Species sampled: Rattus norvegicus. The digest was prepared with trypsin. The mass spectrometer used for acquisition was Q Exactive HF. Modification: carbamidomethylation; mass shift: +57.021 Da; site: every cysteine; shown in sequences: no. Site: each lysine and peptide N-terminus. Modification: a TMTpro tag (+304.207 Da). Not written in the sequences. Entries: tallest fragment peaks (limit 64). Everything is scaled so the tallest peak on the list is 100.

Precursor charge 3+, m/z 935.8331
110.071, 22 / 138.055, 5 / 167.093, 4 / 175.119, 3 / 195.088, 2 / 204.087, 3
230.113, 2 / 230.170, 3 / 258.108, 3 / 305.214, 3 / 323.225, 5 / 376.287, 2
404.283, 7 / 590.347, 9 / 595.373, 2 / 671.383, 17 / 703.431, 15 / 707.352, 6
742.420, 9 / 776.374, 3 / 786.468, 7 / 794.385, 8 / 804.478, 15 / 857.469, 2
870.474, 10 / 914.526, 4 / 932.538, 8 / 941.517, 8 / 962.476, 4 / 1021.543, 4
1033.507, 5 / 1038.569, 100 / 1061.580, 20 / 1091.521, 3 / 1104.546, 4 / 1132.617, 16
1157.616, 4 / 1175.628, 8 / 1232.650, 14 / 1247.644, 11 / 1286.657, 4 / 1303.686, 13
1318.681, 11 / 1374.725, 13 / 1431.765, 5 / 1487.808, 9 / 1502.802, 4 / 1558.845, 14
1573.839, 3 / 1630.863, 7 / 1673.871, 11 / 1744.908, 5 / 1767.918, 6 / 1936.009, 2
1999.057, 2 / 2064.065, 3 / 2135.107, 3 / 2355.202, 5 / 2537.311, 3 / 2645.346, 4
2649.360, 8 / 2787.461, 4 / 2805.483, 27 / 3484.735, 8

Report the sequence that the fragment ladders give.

The precursor appears at m/z 935.8331 with charge 3+; its neutral mass is 2804.477 Da.

y ladder, read from the C-terminal end, beginning with water plus a proton (19.018):
y1 175.119: +156.101 = R
y(n) 671.383: +496.264 = residues left unassigned
y(n) 742.420: +71.037 = A
y(n) 870.474: +128.054 = Q
y(n) 941.517: +71.043 = A
y(n) 1038.569: +97.052 = P
y(n) 1175.628: +137.059 = H
y(n) 1232.650: +57.022 = G
y(n) 1303.686: +71.036 = A
y(n) 1374.725: +71.039 = A
y(n) 1487.808: +113.083 = L/I
y(n) 1558.845: +71.037 = A
y(n) 1673.871: +115.026 = tentatively D
y(n) 1744.908: +71.037 = A
MH+ minus the last y ion: 1060.58 = residues left unassigned

b ions in order from the N-terminus, measured from a proton (1.007):
b1 404.283: +403.276 = V with the terminal +304.21
b(n) 590.347: +186.064 = a gap that may be W, or A + D, or E + G (this step gives no order)
b(n) 703.431: +113.084 = L/I
b(n) 804.478: +101.047 = T
b(n) 932.538: +128.060 = Q
b(n) 1061.580: +129.042 = E
b(n) 1132.617: +71.037 = A
b(n) 1247.644: +115.027 = tentatively D
b(n) 1318.681: +71.037 = A
b(n) 1431.765: +113.084 = L/I
b(n) 1502.802: +71.037 = A
b(n) 1573.839: +71.037 = A
b(n) 1630.863: +57.024 = G
b(n) 1767.918: +137.055 = H
b(n) 1936.009: +168.091 = a gap that may be A + P (this step gives no order)
b(n) 2064.065: +128.056 = Q
b(n) 2135.107: +71.042 = A

Result: V[186.064]LTQEA[115.027]ALAAGHPAQA[496.264]R, incomplete where a mass is shown. Mass does not tell L from I, so L stands for either.

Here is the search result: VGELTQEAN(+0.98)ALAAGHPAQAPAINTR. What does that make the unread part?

Gap 186.064 -> GE (186.064)
Gap 115.027 -> N(+0.98) (115.027)
Gap 496.264 -> PAINT (496.265)
Whole peptide: calculated 2804.474 Da, measured 2804.477.

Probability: 99%
Ion assignments: 1038.57 -> y10, 2805.48 -> precursor, 110.07 -> Imm-H, 1061.58 -> b7, 671.38 -> y6, 1132.62 -> b8, 804.48 -> b5, 703.43 -> b4, 1232.65 -> y12, 1558.85 -> y16, 1374.73 -> y14, 1303.69 -> y13, 1318.68 -> b10, 1673.87 -> y17, 1247.64 -> b9, 870.47 -> y8, 590.35 -> b3, 1487.81 -> y15, 742.42 -> y7, 1175.63 -> y11, 932.54 -> b6, 941.52 -> y9, 1630.86 -> b14, 786.47 -> b5-H2O, 404.28 -> b1, 1767.92 -> b15, 1431.77 -> b11, 1744.91 -> y18, 167.09 -> internal GH-CO, 1157.62 -> y11-H2O, 1021.54 -> y10-NH3, 1502.80 -> b12, 914.53 -> b6-H2O, 1286.66 -> y13-NH3, 1573.84 -> b13, 2064.07 -> b18, 2135.11 -> b19, 258.11 -> internal QE, 175.12 -> y1, 305.21 -> whole tag, 195.09 -> internal GH, 376.29 -> a1, 230.11 -> internal TQ, 1936.01 -> b17